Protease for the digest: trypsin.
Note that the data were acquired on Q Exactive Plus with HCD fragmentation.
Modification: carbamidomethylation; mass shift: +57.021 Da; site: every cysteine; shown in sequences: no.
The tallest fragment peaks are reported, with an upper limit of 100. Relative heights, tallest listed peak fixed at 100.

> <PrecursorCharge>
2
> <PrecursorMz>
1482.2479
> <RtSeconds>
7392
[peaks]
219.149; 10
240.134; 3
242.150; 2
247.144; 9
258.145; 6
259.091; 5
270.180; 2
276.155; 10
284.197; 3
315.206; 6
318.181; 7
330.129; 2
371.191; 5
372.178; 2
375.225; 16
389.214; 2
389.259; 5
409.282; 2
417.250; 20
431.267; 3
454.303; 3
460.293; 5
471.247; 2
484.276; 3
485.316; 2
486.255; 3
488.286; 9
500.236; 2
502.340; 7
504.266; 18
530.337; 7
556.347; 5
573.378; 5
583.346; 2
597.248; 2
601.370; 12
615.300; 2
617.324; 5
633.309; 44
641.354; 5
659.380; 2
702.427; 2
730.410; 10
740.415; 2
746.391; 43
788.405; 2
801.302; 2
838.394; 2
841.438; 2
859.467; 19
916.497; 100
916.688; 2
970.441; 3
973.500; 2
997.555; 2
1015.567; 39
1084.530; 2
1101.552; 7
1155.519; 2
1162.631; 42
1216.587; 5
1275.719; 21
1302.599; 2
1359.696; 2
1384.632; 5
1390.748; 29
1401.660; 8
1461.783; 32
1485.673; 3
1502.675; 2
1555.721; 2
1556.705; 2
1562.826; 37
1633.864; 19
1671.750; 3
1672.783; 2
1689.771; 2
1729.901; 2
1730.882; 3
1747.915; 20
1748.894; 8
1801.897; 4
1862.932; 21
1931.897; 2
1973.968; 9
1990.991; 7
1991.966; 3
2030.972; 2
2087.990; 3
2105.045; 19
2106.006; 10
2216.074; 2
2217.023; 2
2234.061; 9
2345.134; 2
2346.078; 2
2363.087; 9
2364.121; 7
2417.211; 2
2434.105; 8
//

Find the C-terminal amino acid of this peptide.
Lysine, written K.

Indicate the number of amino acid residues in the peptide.
It contains 27 residues.

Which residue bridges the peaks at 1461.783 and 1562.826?
The separation is 101.043, consistent with threonine (T) at residue mass 101.048.

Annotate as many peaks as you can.
276.155 y(2)+ +EK
375.225 y(3)+ +V
504.266 y(4)+ +E
633.309 y(5)+ +E
746.391 y(6)+ +I
916.497 y(8)+ +GL
1015.567 y(9)+ +V
1162.631 y(10)+ +F
1275.719 y(11)+ +L
1390.748 y(12)+ +D
1461.783 y(13)+ +A
1562.826 y(14)+ +T
1633.864 y(15)+ +A
1747.915 y(16)+ +N
1862.932 y(17)+ +D
1990.991 y(18)+ +Q
2234.061 y(20)+ +EN
247.144 b(2)+ +FV
417.250 b(4)+ +IG
530.337 b(5)+ +L
601.370 b(6)+ +A
730.410 b(7)+ +E
973.500 b(9)+ +EN
1101.552 b(10)+ +Q
1216.587 b(11)+ +D
1401.660 b(13)+ +NA
258.145 y(2)-H2O+
486.255 y(4)-H2O+
615.300 y(5)-H2O+
997.555 y(9)-H2O+
1729.901 y(16)-H2O+
1730.882 y(16)-NH3+
1973.968 y(18)-NH3+
2216.074 y(20)-H2O+
2345.134 y(21)-H2O+
2346.078 y(21)-NH3+
841.438 b(8)-H2O+
1084.530 b(10)-NH3+
1384.632 b(13)-NH3+
1485.673 b(14)-NH3+
1555.721 b(15)-H2O+
1556.705 b(15)-NH3+
1671.750 b(16)-NH3+
1931.897 b(18)-NH3+
2030.972 b(19)-NH3+
2087.990 b(20)-NH3+
219.149 a(2)+
502.340 a(5)+
573.378 a(6)+
242.150 internal-GLA
259.091 internal-EE
270.180 internal-VIG
284.197 internal-IGL
330.129 internal-AEE
371.191 internal-GLAE
372.178 internal-IEE
471.247 internal-IEEV

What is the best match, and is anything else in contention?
{"FVIGLAEENQDNATADLFVGLIEEVEK": "99%"}

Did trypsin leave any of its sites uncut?
No, none.

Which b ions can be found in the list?
b2, b4, b5, b6, b7, b9, b10, b11 and b13.

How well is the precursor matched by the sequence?
With a calculated m/z of 1482.2479, the error comes to 0.0 ppm.

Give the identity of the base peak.
The signal at m/z 916.497 corresponds to y(8)+, namely the last 8 residues (GLIEEVEK), charge 1+.